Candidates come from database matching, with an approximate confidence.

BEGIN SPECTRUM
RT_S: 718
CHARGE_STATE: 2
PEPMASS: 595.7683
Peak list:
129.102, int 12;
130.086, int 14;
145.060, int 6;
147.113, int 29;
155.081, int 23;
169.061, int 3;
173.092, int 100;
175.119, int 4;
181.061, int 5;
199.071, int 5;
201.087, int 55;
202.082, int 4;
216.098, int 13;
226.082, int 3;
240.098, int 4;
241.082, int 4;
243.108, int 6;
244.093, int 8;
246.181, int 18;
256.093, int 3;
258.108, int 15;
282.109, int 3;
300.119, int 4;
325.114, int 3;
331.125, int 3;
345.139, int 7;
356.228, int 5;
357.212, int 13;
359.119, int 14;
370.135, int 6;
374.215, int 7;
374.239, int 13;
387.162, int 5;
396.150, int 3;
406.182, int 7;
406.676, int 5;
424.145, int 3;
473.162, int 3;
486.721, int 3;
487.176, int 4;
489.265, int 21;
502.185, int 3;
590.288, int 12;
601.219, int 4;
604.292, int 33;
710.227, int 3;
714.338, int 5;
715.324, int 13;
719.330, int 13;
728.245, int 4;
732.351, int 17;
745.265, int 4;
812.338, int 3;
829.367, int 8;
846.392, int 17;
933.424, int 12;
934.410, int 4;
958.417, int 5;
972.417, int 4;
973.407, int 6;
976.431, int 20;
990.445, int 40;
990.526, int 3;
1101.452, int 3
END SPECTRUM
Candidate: AEGSNQDDQVK - firm, 99%
Modified residues: none
Theoretical neutral mass: 1189.5211 Da
Precursor error: +0.8 ppm
Intensity explained: 73%
Bonds covered: 9 of 10
Organism: Homo sapiens
Neutral mass: 1189.522 Da
Order not shown by the fragments: A1-E2
Fragment annotation:
y1	147.113
y2	246.181
y3	374.239
y4	489.265
y5	604.292
y6	732.351
y7	846.392
y8	933.424
y9	990.445
b2	201.087
b3	258.108
b4	345.139
y1-18	129.102
y1-17	130.086
y3-18	356.228
y3-17	357.212
y6-18	714.338
y6-17	715.324
y7-17	829.367
y9-18^2	486.721
b3-18	240.098
a2	173.092
GS internal	145.060
SN internal	202.082
QD-28 internal	216.098
NQ internal	243.108
QD internal	244.093
QDD internal	359.119
GSNQ internal	387.162
NQDD internal	473.162
QDDQ internal	487.176

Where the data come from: The origin of the sample is Homo sapiens. Experimental condition: clinical group: histologically normal; time: adult; material: CD8+ T cells; extract: basic reversed-phase peptide fractionation; method: basic reversed-phase fractionation, LTQ Orbitrap Elite; fraction: 08. Protease for the digest: trypsin. Fragmentation mode: HCD.